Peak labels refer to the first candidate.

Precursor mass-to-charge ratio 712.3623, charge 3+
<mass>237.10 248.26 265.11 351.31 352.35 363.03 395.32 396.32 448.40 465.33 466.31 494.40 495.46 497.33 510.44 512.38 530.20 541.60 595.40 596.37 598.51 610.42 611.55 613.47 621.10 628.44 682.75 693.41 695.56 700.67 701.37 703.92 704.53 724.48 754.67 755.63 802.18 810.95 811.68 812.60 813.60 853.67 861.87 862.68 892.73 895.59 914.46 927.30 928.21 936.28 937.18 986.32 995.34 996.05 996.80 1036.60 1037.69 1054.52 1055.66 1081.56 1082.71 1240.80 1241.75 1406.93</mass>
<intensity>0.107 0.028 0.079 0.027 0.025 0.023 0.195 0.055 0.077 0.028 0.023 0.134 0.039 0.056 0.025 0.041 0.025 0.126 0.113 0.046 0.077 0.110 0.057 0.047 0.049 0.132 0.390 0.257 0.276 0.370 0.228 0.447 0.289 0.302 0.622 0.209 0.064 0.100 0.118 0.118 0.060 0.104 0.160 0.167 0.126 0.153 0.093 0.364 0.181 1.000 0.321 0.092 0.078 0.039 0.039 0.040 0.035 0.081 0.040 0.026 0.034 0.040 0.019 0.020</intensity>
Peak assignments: 248.26: y2; 265.11: b2; 395.32: y3; 396.32: y3 M+1; 448.40: y7²⁺; 494.40: y4; 495.46: y4 M+1; 497.33: b4-H2O; 541.60: y8²⁺; 595.40: y5; 596.37: y5 M+1; 610.42: b5-H2O; 611.55: b5-H2O M+1; 621.10: b10²⁺; 628.44: b5; 701.37: a6; 703.92: y11²⁺; 724.48: y6; 754.67: y12²⁺; 802.18: y13-H2O²⁺; 810.95: y13²⁺; 892.73: y14²⁺; 895.59: y7; 927.30: y15-H2O²⁺; 936.28: y15²⁺; 986.32: b16-H2O²⁺; 995.34: b16²⁺; 1036.60: b9-H2O; 1054.52: b9; 1055.66: b9 M+1; 1081.56: y8; 1240.80: b10; 1241.75: b10 M+1; 1406.93: y11
Top hit: TYSYLTPDLWK(+43.01)ETVFTK
How sure: highly likely, 90%
PTMs: carbamylation on K11 | Intensity explained: 58% | Backbone bonds with an ion: 13 of 16

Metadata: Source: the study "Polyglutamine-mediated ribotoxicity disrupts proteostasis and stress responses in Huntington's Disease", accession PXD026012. Species in the dataset: Homo sapiens and Mus musculus. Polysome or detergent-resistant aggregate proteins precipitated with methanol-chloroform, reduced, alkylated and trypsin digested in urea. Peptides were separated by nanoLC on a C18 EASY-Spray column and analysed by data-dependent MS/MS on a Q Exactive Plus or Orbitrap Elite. Proteins were subjected to digestion with trypsin. Fragment m/z values are accurate only to about 0.5.